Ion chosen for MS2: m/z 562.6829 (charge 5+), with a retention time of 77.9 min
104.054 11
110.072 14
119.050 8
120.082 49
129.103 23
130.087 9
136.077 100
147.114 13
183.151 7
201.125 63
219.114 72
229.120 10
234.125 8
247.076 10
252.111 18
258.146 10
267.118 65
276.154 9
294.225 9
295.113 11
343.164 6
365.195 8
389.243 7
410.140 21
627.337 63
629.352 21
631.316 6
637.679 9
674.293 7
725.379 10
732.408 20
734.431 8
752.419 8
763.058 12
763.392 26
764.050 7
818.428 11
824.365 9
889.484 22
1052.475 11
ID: YMDINFDFKGDPIGGHIHSYLLEK
Probability correct: 0.99
PTMs: none
Calculated mass: 2808.3581 Da
Bonds covered: 12 of 23
Measured neutral mass: 2808.378 Da
Explained peaks:
147.114 y1
276.154 y2
389.243 y3
752.419 y6
889.484 y7
627.337 y11++
732.408 y13++
818.428 y15++
637.679 y17+++
763.058 y20+++
295.113 b2
410.140 b3
129.103 y1-H2O
130.087 y1-NH3
258.146 y2-H2O
267.118 a2
201.125 int(DI-CO)
229.120 int(DI)
247.076 int(MD)
252.111 int(GGH)
343.164 int(DIN)
365.195 int(IGGH)
104.054 immonium M
110.072 immonium H
120.082 immonium F
136.077 immonium Y
763.392 y20+++ isotope

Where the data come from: The sample comes from Homo sapiens. Recorded for this sample: extract: whole proteome; method: triplex SILAC (light/medium/heavy), basic reversed-phase fractionation, Q Exactive; silac mix: light DMSO, medium lenalidomide 1 uM, heavy lenalidomide 10 uM; fraction: 22. Protease: trypsin. Ion dissociation was performed by HCD.